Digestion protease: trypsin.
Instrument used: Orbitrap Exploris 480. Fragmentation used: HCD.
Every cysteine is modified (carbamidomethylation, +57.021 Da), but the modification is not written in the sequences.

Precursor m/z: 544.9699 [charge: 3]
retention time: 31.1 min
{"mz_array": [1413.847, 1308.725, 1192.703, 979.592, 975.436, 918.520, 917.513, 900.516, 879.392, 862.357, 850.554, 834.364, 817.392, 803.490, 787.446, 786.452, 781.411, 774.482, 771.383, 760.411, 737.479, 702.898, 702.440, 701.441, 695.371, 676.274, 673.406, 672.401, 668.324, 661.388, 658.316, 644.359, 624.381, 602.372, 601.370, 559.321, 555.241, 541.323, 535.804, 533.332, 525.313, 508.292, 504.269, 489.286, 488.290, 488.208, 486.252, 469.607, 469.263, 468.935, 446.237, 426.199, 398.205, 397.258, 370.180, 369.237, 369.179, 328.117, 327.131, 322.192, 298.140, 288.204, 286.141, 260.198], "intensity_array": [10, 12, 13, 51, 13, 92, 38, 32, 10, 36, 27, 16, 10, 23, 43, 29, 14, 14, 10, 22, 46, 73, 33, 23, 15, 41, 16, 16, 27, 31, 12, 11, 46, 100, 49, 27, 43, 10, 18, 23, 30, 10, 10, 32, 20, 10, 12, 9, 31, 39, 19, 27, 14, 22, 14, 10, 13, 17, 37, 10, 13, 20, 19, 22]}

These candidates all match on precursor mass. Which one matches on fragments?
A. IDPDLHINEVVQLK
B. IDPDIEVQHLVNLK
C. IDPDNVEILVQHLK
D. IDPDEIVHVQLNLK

C, sequence IDPDNVEILVQHLK.

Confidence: firm
Explained peaks:
260.198 y2 +LK
397.258 y3 +H
525.313 y4 +Q
624.381 y5 +V
737.479 y6 +L
369.237 y6 2+
850.554 y7 +I
979.592 y8 +E
1192.703 y10 +NV
702.898 y12 2+ +PD
468.935 y12 3+
760.411 y13 2+ +D
555.241 b5
508.292 y4-NH3
327.131 int. PDN
426.199 int. PDNV
668.324 int. PDNVEI
Likely interfering peptide: RDESMGWLQSIVSK (3+, m/z 545.94): b4 488.208, y5 533.332, y6 661.388, b6 676.274, b7 862.357, b8 975.436